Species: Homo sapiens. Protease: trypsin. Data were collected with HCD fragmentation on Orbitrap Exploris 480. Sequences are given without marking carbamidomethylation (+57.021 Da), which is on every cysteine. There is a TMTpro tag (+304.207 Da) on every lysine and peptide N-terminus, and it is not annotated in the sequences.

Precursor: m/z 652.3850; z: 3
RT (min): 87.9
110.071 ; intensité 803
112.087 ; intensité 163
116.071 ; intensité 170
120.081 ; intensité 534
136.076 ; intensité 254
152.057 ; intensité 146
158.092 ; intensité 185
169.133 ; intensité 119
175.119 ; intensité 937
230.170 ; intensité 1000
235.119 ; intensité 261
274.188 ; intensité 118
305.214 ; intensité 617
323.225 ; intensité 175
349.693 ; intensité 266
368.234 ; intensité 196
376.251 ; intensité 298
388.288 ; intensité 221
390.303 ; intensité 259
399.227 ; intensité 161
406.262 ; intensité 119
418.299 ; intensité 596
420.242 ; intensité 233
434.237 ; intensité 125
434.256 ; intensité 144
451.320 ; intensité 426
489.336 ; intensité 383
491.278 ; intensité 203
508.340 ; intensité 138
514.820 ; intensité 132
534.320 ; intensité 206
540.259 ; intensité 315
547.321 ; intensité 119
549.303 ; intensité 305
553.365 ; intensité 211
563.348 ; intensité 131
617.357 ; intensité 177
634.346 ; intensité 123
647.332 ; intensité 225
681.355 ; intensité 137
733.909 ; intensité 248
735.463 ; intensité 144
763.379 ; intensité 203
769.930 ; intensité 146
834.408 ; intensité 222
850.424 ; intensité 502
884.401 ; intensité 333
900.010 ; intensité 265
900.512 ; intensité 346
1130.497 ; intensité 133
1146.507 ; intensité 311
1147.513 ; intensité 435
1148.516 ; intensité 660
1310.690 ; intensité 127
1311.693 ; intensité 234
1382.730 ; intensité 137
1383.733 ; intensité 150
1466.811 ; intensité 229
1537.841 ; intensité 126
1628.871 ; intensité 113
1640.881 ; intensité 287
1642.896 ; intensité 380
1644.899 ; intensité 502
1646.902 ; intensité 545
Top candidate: LAPSKPFTGCIR
Match probability: 90%
Also possible: none found
Mods: only the fixed ones
Molecular formula: C76[13C]14H149N19[15N]4O22S
Mass error: +0.6 ppm
Matched intensity: 28%
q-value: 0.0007
Source protein: Laminin subunit alpha-4 (LAMA4, Q16363)
Protein's organism: Homo sapiens
Neutral mass: 1954.133 Da
Matched peaks:
y1	175.119
whole tag	305.214
b1	418.299
immonium F	120.081
y7	850.424
b2	489.336
a1	390.303
y10 2+	733.909
y10	1466.811
b5 2+	553.365
y1-NH3	158.092
immonium R-NH3	112.087
y11	1537.841